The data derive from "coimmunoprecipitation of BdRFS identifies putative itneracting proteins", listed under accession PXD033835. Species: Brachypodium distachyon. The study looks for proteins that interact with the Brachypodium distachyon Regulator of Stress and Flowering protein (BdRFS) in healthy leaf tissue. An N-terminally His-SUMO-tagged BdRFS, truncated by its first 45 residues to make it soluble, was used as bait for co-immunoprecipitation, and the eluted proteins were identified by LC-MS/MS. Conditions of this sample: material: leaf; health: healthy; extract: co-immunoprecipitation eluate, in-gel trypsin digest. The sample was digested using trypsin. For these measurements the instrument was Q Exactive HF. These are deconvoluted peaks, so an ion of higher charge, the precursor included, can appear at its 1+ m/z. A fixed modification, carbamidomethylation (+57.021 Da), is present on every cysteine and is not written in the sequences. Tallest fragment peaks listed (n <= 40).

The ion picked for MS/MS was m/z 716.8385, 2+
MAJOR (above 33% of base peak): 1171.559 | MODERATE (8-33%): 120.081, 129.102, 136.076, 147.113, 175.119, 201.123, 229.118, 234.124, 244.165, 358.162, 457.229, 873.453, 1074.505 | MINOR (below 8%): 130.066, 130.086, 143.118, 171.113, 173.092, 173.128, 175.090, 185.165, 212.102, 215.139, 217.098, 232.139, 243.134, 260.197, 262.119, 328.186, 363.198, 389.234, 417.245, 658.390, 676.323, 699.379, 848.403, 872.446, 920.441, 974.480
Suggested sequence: NFPPENEEISTR
Confidence in the match: 90%
Modifications: none
Calculated monoisotopic mass: 1431.6630 Da
Error: -0.4 ppm
Organism: Brachypodium distachyon
Observed mass: 1431.662 Da
Order not fixed by the main ion series: N1-F2, P4-E5, N6-I9, S10-T11
Peak annotations:
- Imm-F, 120.081
- int IS-CO, 173.128
- y1, 175.119
- int IS, 201.123
- int EI-CO, 215.139
- a2, 234.124
- int EI, 243.134
- b2, 262.119
- y3, 363.198
- y7, 848.403
- y9, 1074.505
- y10, 1171.559